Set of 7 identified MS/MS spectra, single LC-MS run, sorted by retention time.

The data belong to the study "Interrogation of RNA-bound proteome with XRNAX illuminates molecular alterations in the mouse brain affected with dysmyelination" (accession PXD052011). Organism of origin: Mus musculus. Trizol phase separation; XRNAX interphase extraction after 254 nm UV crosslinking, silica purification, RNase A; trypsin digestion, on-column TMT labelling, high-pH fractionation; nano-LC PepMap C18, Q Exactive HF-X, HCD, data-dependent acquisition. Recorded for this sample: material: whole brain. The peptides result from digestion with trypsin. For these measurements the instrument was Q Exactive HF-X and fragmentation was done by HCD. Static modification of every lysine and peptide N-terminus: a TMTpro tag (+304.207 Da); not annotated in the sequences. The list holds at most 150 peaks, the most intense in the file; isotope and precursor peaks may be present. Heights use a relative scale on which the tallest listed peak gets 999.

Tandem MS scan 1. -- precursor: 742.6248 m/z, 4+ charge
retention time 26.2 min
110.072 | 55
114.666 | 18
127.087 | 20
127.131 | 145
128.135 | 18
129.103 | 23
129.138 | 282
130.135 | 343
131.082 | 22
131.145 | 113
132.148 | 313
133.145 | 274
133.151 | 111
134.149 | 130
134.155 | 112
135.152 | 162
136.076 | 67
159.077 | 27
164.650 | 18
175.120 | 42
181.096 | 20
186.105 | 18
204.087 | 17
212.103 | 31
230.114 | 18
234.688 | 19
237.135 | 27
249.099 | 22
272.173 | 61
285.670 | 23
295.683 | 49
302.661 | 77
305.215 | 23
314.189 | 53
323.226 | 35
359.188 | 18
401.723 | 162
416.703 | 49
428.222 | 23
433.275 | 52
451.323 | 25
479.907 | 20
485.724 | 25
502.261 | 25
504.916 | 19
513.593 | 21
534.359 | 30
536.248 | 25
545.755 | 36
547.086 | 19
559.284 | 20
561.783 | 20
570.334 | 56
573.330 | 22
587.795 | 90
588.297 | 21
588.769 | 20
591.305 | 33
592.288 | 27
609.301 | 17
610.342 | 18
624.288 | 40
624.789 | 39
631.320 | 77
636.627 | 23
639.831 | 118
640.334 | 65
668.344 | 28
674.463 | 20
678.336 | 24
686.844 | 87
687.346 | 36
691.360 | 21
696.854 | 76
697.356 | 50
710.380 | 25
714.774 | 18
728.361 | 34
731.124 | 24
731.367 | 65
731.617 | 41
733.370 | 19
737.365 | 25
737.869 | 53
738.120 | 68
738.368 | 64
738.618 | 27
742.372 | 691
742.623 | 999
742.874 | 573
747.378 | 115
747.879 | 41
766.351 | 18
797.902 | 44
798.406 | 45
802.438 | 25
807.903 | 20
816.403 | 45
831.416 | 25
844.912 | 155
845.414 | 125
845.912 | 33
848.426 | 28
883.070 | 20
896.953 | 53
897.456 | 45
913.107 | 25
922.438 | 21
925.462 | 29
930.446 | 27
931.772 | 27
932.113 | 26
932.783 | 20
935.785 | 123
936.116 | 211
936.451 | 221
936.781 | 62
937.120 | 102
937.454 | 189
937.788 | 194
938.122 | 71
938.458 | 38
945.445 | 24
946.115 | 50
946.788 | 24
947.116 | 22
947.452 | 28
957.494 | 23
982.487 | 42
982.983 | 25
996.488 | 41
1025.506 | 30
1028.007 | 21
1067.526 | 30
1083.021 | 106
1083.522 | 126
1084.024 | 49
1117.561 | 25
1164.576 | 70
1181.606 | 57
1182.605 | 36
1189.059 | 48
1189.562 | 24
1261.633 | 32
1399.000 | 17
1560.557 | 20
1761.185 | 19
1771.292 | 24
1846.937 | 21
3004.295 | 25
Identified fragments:
y1 175.120
y2 272.173
y5++ 314.189
y11 1181.606
y11++ 591.305
y12++ 639.831
y13++ 668.344
y14++ 696.854
y15++ 747.378
y16++ 797.902
y17++ 848.426
y18++ 896.953
y19++ 925.462
y21++ 982.487
y23++ 1083.021
y25++ 1189.059
b2++ 295.683
b4 802.438
b4++ 401.723
b6++ 502.261
b8 1117.561
b8++ 559.284
b9++ 587.795
b11++ 686.844
b12++ 737.365
b14++ 816.403
b15++ 844.912
y5-NH3 610.342
y9-NH3 996.488
y10-NH3 1067.526
y11-NH3 1164.576
y12-NH3 1261.633
y12-NH3++ 631.320
y15-H2O++ 738.368
b2-NH3 573.330
b11-NH3++ 678.336
b12-H2O++ 728.361
p-H2O++++ 737.869
p-NH3++++ 738.120
p++++ 742.372
internal TG-CO 131.082
internal TG 159.077
internal GGP 212.103
whole tag 305.215
tag reporter 127.131
tag reporter 128.135
tag reporter 129.138
tag reporter 130.135
tag reporter 131.145
tag reporter 132.148
tag reporter 133.145
tag reporter 133.151
tag reporter 134.149
tag reporter 134.155
tag reporter 135.152
b9++ 13C 588.297
y12++ 13C 640.334
b11++ 13C 687.346
y14++ 13C 697.356
p++++ 13C 742.623
p++++ 13C2 742.874
y15++ 13C 747.879
y16++ 13C 798.406
b15++ 13C 845.414
b15++ 13C2 845.912
y18++ 13C 897.456
y21++ 13C 982.983
y23++ 13C 1083.522
y23++ 13C2 1084.024
y11 13C 1182.605
y25++ 13C 1189.562
Best match: REPDSNGGGPTTTGGPPAGAEEAQRPR with an M+1 precursor
Match probability: 99%

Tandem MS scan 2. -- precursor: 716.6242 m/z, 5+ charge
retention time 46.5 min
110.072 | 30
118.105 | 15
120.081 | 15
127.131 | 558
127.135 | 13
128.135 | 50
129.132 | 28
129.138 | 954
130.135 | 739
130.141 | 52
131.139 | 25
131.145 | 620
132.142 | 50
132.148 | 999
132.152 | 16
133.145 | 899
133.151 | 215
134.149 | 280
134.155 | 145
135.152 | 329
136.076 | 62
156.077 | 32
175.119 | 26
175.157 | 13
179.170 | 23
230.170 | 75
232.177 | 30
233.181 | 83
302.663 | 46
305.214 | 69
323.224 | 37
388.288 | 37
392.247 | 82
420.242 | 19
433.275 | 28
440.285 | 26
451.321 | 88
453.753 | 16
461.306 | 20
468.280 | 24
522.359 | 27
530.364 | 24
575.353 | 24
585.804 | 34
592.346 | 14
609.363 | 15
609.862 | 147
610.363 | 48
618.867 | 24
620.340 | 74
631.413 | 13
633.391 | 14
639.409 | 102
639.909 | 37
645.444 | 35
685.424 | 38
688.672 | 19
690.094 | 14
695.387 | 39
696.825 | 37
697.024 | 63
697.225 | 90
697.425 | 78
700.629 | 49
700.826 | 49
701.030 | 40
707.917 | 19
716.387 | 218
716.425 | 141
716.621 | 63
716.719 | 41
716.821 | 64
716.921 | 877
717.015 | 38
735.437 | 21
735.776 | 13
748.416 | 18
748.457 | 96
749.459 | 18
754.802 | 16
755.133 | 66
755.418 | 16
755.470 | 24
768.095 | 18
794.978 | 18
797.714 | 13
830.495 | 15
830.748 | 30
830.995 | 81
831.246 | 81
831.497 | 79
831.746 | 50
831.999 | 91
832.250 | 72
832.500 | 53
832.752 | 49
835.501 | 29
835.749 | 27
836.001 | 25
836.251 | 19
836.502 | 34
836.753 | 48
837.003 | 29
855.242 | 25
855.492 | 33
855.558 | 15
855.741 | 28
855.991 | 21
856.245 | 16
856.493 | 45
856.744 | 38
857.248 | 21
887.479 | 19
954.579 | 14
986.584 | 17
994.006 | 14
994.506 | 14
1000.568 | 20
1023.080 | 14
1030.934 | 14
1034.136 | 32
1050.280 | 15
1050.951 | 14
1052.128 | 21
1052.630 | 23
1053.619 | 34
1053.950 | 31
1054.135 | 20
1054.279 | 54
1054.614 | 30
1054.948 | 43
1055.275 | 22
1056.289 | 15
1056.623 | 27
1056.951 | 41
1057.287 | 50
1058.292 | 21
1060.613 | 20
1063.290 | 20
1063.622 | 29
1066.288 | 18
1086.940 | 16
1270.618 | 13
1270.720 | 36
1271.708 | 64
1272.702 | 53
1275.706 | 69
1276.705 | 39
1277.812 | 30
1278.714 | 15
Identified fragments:
y1 451.321
y2 522.359
y4 748.457
y6 1277.812
y6++ 639.409
y7++ 855.558
y10++ 1034.136
y12+++ 755.133
y16+++ 1030.934
y17+++ 1063.290
b1 392.247
b3 620.340
b5++ 575.353
b12+++ 768.095
y3-H2O 633.391
b6-H3PO4++ 609.862
b8-H3PO4++ 707.917
a2 461.306
a3 592.346
p-H3PO4^5 697.024
p^5 716.621
internal PVEEVK 986.584
whole tag 305.214
tag reporter 127.131
tag reporter 127.135
tag reporter 128.135
tag reporter 129.132
tag reporter 129.138
tag reporter 130.135
tag reporter 130.141
tag reporter 131.139
tag reporter 131.145
tag reporter 132.142
tag reporter 132.148
tag reporter 132.152
tag reporter 133.145
tag reporter 133.151
tag reporter 134.149
tag reporter 134.155
tag reporter 135.152
b6-H3PO4++ 13C 610.363
y6++ 13C 639.909
p-H3PO4^5 13C 697.225
p-H3PO4^5 13C2 697.425
p^5 13C 716.821
y4 13C 749.459
y12+++ 13C 755.470
y17+++ 13C 1063.622
Best match: SPMPKS(ph)PVEEVKPKPEAK
Match probability: 95%

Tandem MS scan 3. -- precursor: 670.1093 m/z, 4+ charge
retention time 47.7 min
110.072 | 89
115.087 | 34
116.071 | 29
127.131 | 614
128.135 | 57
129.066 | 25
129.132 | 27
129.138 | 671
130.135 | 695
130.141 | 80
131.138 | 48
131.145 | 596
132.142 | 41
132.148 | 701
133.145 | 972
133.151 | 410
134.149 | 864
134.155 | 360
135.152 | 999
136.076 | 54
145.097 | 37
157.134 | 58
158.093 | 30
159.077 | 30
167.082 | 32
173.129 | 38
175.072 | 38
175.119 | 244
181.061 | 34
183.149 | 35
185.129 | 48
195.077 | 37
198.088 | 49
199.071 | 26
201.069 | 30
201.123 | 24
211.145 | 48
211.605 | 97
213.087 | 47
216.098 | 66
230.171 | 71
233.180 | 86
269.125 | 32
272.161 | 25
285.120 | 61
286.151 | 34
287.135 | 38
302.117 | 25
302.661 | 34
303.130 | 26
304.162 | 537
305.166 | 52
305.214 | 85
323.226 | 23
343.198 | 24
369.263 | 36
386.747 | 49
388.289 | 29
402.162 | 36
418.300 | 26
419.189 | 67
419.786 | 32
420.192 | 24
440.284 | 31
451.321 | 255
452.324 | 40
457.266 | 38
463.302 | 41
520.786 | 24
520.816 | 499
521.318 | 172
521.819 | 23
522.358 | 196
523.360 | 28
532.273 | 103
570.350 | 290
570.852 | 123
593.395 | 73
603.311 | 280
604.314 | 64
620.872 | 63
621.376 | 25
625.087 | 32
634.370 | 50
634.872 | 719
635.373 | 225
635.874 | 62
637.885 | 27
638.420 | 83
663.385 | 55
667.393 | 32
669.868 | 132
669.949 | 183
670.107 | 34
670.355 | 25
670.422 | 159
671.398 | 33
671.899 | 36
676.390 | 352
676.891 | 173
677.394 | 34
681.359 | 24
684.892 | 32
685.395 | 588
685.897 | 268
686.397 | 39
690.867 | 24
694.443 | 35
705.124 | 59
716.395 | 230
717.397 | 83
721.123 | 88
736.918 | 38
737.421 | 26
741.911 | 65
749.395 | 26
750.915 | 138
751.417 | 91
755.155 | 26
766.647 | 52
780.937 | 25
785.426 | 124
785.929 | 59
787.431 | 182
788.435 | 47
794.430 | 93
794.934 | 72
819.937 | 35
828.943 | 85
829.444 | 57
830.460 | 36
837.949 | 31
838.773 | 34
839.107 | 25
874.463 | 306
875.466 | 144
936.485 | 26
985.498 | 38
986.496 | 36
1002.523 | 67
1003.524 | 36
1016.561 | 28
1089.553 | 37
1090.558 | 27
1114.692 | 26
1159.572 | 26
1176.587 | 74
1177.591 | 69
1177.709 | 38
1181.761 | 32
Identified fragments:
y1 175.119
y2 304.162
y3 419.189
y4 532.273
y5 603.311
y6 716.395
y7 787.431
y8 874.463
y9 1002.523
y10 1089.553
y11 1176.587
b1++ 369.263
b2++ 419.786
b3++ 463.302
b4++ 520.816
b5++ 570.350
b6++ 634.872
b7++ 685.395
b8++ 750.915
b9++ 794.430
b10++ 837.949
y1-NH3 158.093
y2-H2O 286.151
y2-NH3 287.135
y3-NH3 402.162
y9-NH3 985.498
b7-H2O++ 676.390
b8-H2O++ 741.911
b9-H2O++ 785.426
b10-H2O++ 828.943
b12-H2O++ 936.485
internal AL-CO 157.134
internal SA 159.077
internal SS 175.072
internal AL 185.129
internal SQ-H2O 198.088
internal SQ 216.098
internal SAL 272.161
internal SSQ-H2O 285.120
internal SSQ 303.130
internal SALA 343.198
whole tag 305.214
tag reporter 127.131
tag reporter 128.135
tag reporter 129.132
tag reporter 129.138
tag reporter 130.135
tag reporter 130.141
tag reporter 131.138
tag reporter 131.145
tag reporter 132.142
tag reporter 132.148
tag reporter 133.145
tag reporter 133.151
tag reporter 134.149
tag reporter 134.155
tag reporter 135.152
y2 13C 305.166
y3 13C 420.192
b4++ 13C 521.318
b4++ 13C2 521.819
b5++ 13C 570.852
y5 13C 604.314
b6++ 13C 635.373
b6++ 13C2 635.874
b7-H2O++ 13C 676.891
b7-H2O++ 13C2 677.394
b7++ 13C 685.897
b7++ 13C2 686.397
y6 13C 717.397
b8++ 13C 751.417
b9-H2O++ 13C 785.929
y7 13C 788.435
b9++ 13C 794.934
b10-H2O++ 13C 829.444
y8 13C 875.466
y9-NH3 13C 986.496
y9 13C 1003.524
y10 13C 1090.558
y11 13C 1177.591
Best match: KTSDVETMSSQSALALDER with an M+1 precursor
Match probability: 99%

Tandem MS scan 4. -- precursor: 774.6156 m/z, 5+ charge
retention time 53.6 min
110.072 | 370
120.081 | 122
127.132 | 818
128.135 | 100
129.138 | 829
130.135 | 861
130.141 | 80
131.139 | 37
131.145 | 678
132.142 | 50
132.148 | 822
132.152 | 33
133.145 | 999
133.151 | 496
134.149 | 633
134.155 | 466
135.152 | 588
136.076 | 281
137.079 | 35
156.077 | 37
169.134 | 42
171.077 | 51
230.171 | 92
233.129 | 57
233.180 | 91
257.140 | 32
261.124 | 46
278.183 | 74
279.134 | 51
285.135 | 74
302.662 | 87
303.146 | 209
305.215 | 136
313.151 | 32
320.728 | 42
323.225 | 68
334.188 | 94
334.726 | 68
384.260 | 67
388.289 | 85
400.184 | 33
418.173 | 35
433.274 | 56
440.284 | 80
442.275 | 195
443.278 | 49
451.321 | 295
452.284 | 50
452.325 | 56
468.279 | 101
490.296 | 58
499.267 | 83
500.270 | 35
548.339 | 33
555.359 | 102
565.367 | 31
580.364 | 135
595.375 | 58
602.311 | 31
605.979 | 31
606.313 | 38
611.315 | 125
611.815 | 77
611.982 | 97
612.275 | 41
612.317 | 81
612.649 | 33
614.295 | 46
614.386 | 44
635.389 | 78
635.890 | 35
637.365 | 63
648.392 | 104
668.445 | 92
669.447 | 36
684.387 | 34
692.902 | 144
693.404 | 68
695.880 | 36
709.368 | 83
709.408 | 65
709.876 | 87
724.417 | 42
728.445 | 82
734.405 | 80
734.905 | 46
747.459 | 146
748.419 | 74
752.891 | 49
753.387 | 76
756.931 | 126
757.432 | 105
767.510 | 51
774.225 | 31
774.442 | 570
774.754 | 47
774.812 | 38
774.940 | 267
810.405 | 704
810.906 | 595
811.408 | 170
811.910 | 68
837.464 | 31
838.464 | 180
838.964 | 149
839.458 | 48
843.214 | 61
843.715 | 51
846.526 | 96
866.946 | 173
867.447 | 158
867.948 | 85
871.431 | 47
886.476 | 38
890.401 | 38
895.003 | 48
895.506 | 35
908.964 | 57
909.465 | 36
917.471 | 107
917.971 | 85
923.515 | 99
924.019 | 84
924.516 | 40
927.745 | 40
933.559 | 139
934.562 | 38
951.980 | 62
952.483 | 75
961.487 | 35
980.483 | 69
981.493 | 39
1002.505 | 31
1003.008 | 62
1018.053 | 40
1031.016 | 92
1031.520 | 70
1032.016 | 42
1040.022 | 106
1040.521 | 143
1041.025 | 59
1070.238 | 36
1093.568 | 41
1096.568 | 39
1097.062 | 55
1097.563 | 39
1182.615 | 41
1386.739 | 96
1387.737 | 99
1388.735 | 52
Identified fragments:
y1 451.321
y2 580.364
y3 709.408
y4 837.464
y5++ 635.389
y6++ 692.902
y7++ 756.931
y8++ 838.464
y9++ 895.003
y10++ 923.515
b1 433.274
b2 490.296
b3 637.365
b8++ 611.315
b11++ 752.891
b12++ 810.405
b13++ 866.946
b14++ 917.471
b17++ 1040.022
b18++ 1096.568
y6-NH3++ 684.387
y7-NH3++ 748.419
b8-H2O++ 602.311
b14-NH3++ 908.964
b15-H2O++ 951.980
b16-H2O++ 1002.505
b17-H2O++ 1031.016
internal DK 548.339
internal YQDK 839.458
Imm-F 120.081
Imm-Y 136.076
whole tag 305.215
tag reporter 127.132
tag reporter 128.135
tag reporter 129.138
tag reporter 130.135
tag reporter 130.141
tag reporter 131.139
tag reporter 131.145
tag reporter 132.142
tag reporter 132.148
tag reporter 132.152
tag reporter 133.145
tag reporter 133.151
tag reporter 134.149
tag reporter 134.155
tag reporter 135.152
Imm-Y 13C 137.079
y1 13C 452.325
b8++ 13C 611.815
b8++ 13C2 612.317
y5++ 13C 635.890
y6++ 13C 693.404
b11++ 13C 753.387
y7++ 13C 757.432
b12++ 13C 810.906
b12++ 13C2 811.408
b12++ 13C3 811.910
y8++ 13C 838.964
b13++ 13C 867.447
b13++ 13C2 867.948
y9++ 13C 895.506
b14-NH3++ 13C 909.465
b14++ 13C 917.971
y10++ 13C 924.019
y10++ 13C2 924.516
b15-H2O++ 13C 952.483
b16-H2O++ 13C 1003.008
b17-H2O++ 13C 1031.520
b17-H2O++ 13C2 1032.016
b17++ 13C 1040.521
b17++ 13C2 1041.025
b18++ 13C 1097.062
b18++ 13C2 1097.563
Best match: QGFPDRESPVSDLTSTGLYQDKQEEK with an M+2 precursor
Match probability: 99%

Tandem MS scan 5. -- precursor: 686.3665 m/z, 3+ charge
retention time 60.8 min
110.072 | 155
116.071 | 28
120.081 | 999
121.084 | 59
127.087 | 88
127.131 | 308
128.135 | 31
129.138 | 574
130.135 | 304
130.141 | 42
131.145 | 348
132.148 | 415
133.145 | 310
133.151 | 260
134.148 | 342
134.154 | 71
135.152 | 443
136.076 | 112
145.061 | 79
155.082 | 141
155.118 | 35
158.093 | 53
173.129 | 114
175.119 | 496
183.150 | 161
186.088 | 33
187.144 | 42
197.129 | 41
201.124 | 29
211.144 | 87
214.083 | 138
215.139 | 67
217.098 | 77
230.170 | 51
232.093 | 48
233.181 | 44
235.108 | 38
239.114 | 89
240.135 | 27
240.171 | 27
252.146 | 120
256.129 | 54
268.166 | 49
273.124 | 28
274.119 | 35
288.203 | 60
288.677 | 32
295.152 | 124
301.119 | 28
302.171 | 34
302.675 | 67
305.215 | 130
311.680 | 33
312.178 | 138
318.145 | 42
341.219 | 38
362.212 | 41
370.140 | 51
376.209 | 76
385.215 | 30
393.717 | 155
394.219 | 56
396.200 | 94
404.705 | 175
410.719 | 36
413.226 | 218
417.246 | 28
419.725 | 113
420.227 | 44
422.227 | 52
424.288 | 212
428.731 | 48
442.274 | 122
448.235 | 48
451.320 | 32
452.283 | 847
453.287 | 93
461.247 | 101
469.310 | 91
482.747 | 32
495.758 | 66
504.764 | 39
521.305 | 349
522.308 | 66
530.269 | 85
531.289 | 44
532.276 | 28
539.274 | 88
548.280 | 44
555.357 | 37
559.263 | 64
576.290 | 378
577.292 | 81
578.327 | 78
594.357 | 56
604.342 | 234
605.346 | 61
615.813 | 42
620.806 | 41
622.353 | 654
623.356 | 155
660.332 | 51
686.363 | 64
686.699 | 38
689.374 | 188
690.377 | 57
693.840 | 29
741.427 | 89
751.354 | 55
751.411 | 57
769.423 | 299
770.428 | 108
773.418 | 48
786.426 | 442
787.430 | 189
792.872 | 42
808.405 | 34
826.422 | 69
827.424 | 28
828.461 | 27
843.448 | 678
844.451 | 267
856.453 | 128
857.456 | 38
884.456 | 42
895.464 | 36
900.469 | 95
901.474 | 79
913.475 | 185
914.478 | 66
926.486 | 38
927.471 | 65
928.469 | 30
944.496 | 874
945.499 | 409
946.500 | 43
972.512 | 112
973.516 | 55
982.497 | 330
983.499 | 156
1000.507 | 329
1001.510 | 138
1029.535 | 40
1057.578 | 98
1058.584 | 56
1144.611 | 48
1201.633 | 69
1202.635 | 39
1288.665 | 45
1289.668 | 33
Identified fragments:
y1 175.119
y2 312.178
y3 413.226
y4 576.290
y5 689.374
y6 786.426
y6++ 393.717
y7 843.448
y7++ 422.227
y8 944.496
y9 1057.578
y10 1144.611
y11 1201.633
y12 1288.665
b1 452.283
b2 521.305
b3 622.353
b4 769.423
b5 856.453
b6 913.475
b7 1000.507
y1-NH3 158.093
y2-NH3 295.152
y3-NH3 396.200
y4-NH3 559.263
y7-NH3 826.422
y8-H2O 926.486
y8-NH3 927.471
b3-H2O 604.342
b4-H2O 751.411
b6-H2O 895.464
b7-H2O 982.497
a1 424.288
a3 594.357
a4 741.427
a5 828.461
a7 972.512
p+++ 686.363
internal GP-CO 127.087
internal SG 145.061
internal GP 155.082
internal SI-CO 173.129
internal PL-CO 183.150
internal IT-CO 187.144
internal IT-H2O 197.129
internal SI 201.124
internal PL 211.144
internal SGS-H2O 214.083
internal IT 215.139
internal FS-H2O 217.098
internal SGS 232.093
internal FS 235.108
internal TH 239.114
internal TGP 256.129
internal GPL 268.166
internal SIT 302.171
internal S(-h2o)TF 318.145
Imm-H 110.072
Imm-F 120.081
Imm-Y 136.076
whole tag 305.215
tag reporter 127.131
tag reporter 128.135
tag reporter 129.138
tag reporter 130.135
tag reporter 130.141
tag reporter 131.145
tag reporter 132.148
tag reporter 133.145
tag reporter 133.151
tag reporter 134.148
tag reporter 134.154
tag reporter 135.152
Imm-F 13C 121.084
y6++ 13C 394.219
b1 13C 453.287
b2 13C 522.308
y4 13C 577.292
b3-H2O 13C 605.346
b3 13C 623.356
p+++ 13C 686.699
y5 13C 690.377
b4 13C 770.428
y6 13C 787.430
y7-NH3 13C 827.424
y7 13C 844.451
b5 13C 857.456
b6 13C 914.478
y8-NH3 13C 928.469
y8 13C 945.499
y8 13C2 946.500
a7 13C 973.516
b7-H2O 13C 983.499
b7 13C 1001.510
y9 13C 1058.584
y11 13C 1202.635
y12 13C 1289.668
Best match: FS(-h2o)TFSGSITGPLYTHR
Match probability: 85%
Close rivals: other [15%]

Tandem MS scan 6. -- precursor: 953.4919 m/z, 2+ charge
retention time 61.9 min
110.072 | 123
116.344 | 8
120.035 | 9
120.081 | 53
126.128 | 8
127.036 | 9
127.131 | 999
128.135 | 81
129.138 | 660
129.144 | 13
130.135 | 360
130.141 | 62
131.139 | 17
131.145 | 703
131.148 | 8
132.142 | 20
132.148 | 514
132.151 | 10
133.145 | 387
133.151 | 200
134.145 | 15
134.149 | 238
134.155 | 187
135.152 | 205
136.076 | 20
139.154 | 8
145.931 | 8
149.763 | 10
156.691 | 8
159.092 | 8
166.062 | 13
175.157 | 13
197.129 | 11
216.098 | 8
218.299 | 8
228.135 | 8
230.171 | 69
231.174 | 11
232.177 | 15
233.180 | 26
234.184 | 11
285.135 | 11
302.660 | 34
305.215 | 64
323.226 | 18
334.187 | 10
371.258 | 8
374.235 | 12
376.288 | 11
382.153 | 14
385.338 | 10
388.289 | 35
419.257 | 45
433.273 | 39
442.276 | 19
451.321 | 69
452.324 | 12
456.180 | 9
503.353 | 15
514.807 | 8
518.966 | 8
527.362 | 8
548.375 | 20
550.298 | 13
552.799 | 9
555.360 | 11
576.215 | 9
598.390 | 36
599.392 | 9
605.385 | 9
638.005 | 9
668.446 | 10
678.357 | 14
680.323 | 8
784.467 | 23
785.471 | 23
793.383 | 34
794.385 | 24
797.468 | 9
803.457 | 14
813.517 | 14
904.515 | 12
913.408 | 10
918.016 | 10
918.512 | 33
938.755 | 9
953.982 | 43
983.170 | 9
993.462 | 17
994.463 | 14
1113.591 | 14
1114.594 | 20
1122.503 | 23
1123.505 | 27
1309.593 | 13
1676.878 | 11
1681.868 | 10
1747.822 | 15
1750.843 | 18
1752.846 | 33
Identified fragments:
y1 451.321
y2 598.390
y3 784.467
y6 1113.591
b1 419.257
b2 550.298
b3 678.357
b4 793.383
b6 993.462
b7 1122.503
Imm-F 120.081
Imm-W 159.092
whole tag 305.215
tag reporter 126.128
tag reporter 127.131
tag reporter 128.135
tag reporter 129.138
tag reporter 129.144
tag reporter 130.135
tag reporter 130.141
tag reporter 131.139
tag reporter 131.145
tag reporter 131.148
tag reporter 132.142
tag reporter 132.148
tag reporter 132.151
tag reporter 133.145
tag reporter 133.151
tag reporter 134.145
tag reporter 134.149
tag reporter 134.155
tag reporter 135.152
y1 13C 452.324
y2 13C 599.392
b4 13C 794.385
b6 13C 994.463
b7 13C 1123.505
Best match: NMQN(deam)AEEWFK
Match probability: 98%

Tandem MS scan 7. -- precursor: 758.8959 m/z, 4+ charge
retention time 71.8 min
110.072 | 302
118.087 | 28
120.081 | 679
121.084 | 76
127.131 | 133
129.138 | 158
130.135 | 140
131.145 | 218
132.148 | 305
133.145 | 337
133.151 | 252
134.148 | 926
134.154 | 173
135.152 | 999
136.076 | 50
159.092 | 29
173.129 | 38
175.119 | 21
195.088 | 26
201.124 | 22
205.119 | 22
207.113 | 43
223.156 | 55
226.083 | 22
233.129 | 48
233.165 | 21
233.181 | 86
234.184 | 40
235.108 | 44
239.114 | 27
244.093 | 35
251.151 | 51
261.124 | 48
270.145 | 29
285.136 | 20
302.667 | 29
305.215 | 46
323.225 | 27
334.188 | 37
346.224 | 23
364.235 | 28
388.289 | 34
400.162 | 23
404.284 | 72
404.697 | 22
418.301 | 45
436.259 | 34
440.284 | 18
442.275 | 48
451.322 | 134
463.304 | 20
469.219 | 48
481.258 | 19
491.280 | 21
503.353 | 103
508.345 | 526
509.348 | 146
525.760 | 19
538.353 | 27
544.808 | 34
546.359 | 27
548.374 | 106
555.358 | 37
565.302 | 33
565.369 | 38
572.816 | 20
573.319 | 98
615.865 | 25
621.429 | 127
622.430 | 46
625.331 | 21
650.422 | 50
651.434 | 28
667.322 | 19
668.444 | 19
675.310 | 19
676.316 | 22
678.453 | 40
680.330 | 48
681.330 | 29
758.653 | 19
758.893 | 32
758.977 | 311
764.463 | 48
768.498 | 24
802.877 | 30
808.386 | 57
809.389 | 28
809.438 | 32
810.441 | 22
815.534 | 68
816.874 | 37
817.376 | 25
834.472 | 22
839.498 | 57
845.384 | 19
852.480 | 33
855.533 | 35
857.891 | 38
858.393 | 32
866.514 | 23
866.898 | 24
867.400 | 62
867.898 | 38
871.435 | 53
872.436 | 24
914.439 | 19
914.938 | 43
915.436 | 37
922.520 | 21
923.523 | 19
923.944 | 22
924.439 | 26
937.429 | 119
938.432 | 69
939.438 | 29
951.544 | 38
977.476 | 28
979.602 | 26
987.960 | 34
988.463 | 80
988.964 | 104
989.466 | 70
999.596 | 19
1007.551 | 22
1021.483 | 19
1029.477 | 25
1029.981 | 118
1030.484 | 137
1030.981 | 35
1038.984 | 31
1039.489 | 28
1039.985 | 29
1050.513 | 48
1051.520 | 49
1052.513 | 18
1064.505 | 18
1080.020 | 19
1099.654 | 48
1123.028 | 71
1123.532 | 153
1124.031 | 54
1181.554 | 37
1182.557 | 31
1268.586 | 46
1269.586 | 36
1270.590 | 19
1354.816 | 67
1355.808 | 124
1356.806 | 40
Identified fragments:
y1 451.322
y2 508.345
y3 621.429
y4 768.498
y5 855.533
b1 436.259
b2 565.302
b3 680.330
b4 808.386
b5 937.429
b6 1050.513
b7 1181.554
b8 1268.586
b12++ 866.898
b14++ 987.960
b12-H2O++ 857.891
b13-H2O++ 914.439
b13-NH3++ 914.938
b15-H2O++ 1029.477
b15-NH3++ 1029.981
b17-NH3++ 1123.028
internal TV-CO 173.129
internal TV 201.124
internal SF-CO 207.113
internal SF 235.108
internal HT 239.114
internal DQ 244.093
Imm-H 110.072
Imm-F 120.081
whole tag 305.215
tag reporter 127.131
tag reporter 129.138
tag reporter 130.135
tag reporter 131.145
tag reporter 132.148
tag reporter 133.145
tag reporter 133.151
tag reporter 134.148
tag reporter 134.154
tag reporter 135.152
Imm-F 13C 121.084
y2 13C 509.348
y3 13C 622.430
b3 13C 681.330
b4 13C 809.389
b12-H2O++ 13C 858.393
b12++ 13C 867.400
b12++ 13C2 867.898
b13-NH3++ 13C 915.436
b5 13C 938.432
b5 13C2 939.438
b14++ 13C 988.463
b14++ 13C2 988.964
b14++ 13C3 989.466
b15-NH3++ 13C 1030.484
b15-NH3++ 13C2 1030.981
b6 13C 1051.520
b17-NH3++ 13C 1123.532
b17-NH3++ 13C2 1124.031
b7 13C 1182.557
b8 13C 1269.586
b8 13C2 1270.590
Best match: MEDQELMSPEHTLETVSFLGK with an M+3 precursor
Match probability: 99%